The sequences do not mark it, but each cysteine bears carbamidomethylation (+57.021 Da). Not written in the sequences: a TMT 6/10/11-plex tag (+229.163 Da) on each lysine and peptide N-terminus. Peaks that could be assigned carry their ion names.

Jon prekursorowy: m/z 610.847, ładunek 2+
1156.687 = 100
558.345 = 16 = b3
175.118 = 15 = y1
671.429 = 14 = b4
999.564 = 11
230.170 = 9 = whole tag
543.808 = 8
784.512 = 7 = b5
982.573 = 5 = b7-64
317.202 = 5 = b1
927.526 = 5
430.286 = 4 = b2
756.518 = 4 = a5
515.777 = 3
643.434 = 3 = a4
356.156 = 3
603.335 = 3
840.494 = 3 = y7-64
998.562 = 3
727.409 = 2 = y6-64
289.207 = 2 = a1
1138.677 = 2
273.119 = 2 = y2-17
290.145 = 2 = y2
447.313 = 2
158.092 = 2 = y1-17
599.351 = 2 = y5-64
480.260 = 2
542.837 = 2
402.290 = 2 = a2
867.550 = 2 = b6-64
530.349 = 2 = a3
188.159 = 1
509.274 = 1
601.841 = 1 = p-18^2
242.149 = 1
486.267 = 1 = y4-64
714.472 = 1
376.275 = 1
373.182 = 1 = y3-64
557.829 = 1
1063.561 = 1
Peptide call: SLQLLM(+15.99)DR
Confidence: 0.99
PTMs: oxidation on M6 | Chemical formula: C49[13C]4H94N13[15N]O16S | Matched intensity: 41% | Protein: Eukaryotic translation initiation factor 3 subunit H (Eif3h, Q91WK2) | Protein positions: 242-249 | Taxon: Mus musculus

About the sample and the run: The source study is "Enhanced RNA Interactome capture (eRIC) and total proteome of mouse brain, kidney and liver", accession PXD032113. The material is from Mus musculus. Experimental condition: strain: C57BL/6J; genotype: wild type. The protein sample was treated with trypsin for digestion. Instrument | Orbitrap Fusion Lumos.